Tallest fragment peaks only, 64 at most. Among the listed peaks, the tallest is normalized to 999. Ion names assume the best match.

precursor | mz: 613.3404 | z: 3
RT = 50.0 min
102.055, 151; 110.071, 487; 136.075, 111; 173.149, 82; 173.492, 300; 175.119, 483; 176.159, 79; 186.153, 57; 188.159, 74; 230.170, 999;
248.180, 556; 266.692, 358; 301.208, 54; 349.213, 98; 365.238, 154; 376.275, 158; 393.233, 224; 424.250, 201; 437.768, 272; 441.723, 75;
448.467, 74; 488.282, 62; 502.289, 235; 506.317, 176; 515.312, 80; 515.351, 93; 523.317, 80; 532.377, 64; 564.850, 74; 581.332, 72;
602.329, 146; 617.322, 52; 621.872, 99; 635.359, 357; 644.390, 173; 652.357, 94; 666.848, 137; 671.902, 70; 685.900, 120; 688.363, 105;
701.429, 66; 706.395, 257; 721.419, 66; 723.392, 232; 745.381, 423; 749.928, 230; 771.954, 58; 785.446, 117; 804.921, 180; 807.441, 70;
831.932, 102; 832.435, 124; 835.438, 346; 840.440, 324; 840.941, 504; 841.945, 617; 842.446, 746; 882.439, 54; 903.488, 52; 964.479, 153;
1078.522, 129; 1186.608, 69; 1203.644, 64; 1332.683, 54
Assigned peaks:
y1	175.119
y2	532.377
y2^2	266.692
y5^2	437.768
y6^2	502.289
y8	1203.644
y8^2	602.329
y9	1332.683
y9^2	666.848
y10^2	723.392
b1	393.233
b2	506.317
b3	635.359
b4	706.395
b5	835.438
b6	964.479
b7	1078.522
y2-17	515.351
y3-17	644.390
a1	365.238
a5	807.441
Imm-E	102.055
Imm-Y	136.075
tag ion	230.170
Rank 1: [TMT6plex]-YLEAEENVEK[TMT6plex]R 99%
Chemical formula: C75[13C]8H134N18[15N]2O26
Matched intensity: 44%
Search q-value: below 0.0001
Measured neutral mass: 1836.999 Da

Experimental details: The sample analysed here came from Sus scrofa domesticus. The sample: strain: Large White; material: myocardial tissue. Enzyme: trypsin. The fragmentation method was HCD, and the measurements were made on Orbitrap Fusion.